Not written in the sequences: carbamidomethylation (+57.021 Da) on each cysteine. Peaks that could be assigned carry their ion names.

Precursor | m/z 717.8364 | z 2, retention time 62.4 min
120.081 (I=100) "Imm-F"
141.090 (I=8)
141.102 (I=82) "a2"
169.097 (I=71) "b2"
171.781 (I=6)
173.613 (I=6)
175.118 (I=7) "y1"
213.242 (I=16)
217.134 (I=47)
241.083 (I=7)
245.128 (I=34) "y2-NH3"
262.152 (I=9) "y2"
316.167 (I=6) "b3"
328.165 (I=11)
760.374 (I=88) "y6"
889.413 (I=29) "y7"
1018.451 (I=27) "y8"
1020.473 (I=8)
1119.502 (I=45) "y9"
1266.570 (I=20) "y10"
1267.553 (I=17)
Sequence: APFTEEPTNWSR
Est. probability: 99%
Modifications: none
Chemical formula: C64H91N17O21
Calculated monoisotopic mass: 1433.6575 Da
Cleavages seen: 7 of 11
Observed mass: 1433.658 Da
Stretches of unproven order: A1-P2, P7-W10

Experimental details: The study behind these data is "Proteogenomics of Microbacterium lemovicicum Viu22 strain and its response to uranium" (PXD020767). Organism: Microbacterium sp. LEw-1055. Sample details: strain: Viu22. Digestion: trypsin. The experiment used Q Exactive HF as its mass spectrometer.